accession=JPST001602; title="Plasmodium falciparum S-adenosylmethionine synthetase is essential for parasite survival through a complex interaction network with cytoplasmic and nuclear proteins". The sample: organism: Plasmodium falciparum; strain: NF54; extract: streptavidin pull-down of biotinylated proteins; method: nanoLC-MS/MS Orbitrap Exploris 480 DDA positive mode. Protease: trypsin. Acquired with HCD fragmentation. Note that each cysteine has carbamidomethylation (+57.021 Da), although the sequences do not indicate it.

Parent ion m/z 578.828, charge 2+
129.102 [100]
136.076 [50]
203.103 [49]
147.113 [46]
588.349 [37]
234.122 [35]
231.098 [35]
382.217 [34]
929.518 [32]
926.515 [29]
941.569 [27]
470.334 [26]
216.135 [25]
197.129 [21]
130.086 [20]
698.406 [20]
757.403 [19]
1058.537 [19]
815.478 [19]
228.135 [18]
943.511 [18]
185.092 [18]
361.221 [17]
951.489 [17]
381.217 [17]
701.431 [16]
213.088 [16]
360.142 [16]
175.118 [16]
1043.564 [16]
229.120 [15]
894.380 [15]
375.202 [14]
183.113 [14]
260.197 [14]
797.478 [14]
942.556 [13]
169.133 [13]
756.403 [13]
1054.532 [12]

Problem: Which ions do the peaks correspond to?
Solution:
175.118,y1
361.221,y3
588.349,y5
701.431,y6
815.478,y7
929.518,y8
1043.564,y9
228.135,b2

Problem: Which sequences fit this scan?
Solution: INNNINISVR (99%)
Looks chimeric with: TEEVMGHILK (2+, m/z 578.81): y1 147.113, b2 231.098, y2 260.197, b3 360.142, y6 698.406, y7 797.478, y8 926.515